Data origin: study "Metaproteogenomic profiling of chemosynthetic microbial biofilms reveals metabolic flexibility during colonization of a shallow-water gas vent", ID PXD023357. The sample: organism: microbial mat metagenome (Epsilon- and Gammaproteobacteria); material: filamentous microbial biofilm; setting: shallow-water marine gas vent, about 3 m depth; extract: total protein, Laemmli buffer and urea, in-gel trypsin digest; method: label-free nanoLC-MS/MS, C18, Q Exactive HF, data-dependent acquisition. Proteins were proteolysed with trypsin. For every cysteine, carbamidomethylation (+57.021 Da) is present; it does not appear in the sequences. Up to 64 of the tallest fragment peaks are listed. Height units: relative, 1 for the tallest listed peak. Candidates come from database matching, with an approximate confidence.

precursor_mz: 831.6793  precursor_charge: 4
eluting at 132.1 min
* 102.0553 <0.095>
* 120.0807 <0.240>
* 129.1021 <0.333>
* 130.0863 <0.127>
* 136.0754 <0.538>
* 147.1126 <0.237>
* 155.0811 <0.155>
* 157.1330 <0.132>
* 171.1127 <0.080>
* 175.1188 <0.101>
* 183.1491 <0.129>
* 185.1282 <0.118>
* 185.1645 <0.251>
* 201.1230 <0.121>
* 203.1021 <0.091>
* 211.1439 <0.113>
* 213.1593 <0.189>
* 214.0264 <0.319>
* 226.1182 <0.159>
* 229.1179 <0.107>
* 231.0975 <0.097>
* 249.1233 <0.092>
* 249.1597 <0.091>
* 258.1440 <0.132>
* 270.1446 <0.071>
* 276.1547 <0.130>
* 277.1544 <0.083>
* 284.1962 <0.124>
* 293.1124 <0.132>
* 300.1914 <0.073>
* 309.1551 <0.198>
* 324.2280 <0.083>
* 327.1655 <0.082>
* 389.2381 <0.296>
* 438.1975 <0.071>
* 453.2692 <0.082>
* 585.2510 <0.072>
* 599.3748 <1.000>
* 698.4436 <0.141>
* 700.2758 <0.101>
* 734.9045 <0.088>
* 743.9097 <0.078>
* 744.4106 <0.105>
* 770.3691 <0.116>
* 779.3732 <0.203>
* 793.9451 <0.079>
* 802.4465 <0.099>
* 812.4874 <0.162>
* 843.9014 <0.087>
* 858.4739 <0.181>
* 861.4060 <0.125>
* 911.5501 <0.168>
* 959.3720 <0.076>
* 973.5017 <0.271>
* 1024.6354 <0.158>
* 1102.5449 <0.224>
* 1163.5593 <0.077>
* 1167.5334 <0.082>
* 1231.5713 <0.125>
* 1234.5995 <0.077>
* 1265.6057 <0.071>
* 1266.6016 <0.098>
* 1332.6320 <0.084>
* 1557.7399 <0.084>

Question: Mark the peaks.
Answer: y1 (147.1126) | y2 (276.1547) | y3 (389.2381) | y5 (599.3748) | y5 2+ (300.1914) | y6 (698.4436) | y7 (858.4739) | y8 (973.5017) | y9 (1102.5449) | y11 (1332.6320) | y14 (1557.7399) | y14 2+ (779.3732) | b2 (213.1593) | b7 (812.4874) | b8 (911.5501) | b9 (1024.6354) | b14 2+ (802.4465) | y1-H2O (129.1021) | y1-NH3 (130.0863) | y2-H2O (258.1440) | y14-H2O 2+ (770.3691) | b3-NH3 (324.2280) | b13-H2O 2+ (743.9097) | a2 (185.1645) | PG internal (155.0811) | PI-CO internal (183.1491) | TV internal (201.1230) | TE-CO internal (203.1021) | PI internal (211.1439) | PGA internal (226.1182) | DI internal (229.1179) | TE internal (231.0975) | IY-CO internal (249.1597) | IY internal (277.1544) | YE internal (293.1124) | PGAT internal (327.1655) | PILE internal (453.2692) | PGATEE internal (585.2510) | imm(E) (102.0553) | imm(Y) (136.0754) | b13-H2O 2+ isotope (744.4106)

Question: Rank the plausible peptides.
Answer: VLKKDDIVIYESTVYPGATEEDCVPILEK (99%)

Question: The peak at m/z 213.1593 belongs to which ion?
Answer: At m/z 213.1593 the ion is b2, which denotes the first 2 residues (VL), charge 1+.

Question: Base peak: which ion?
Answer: m/z 599.3748, ion y5, the last 5 residues (PILEK), charge 1+.

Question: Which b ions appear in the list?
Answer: b2, b7, b8, b9 and b14.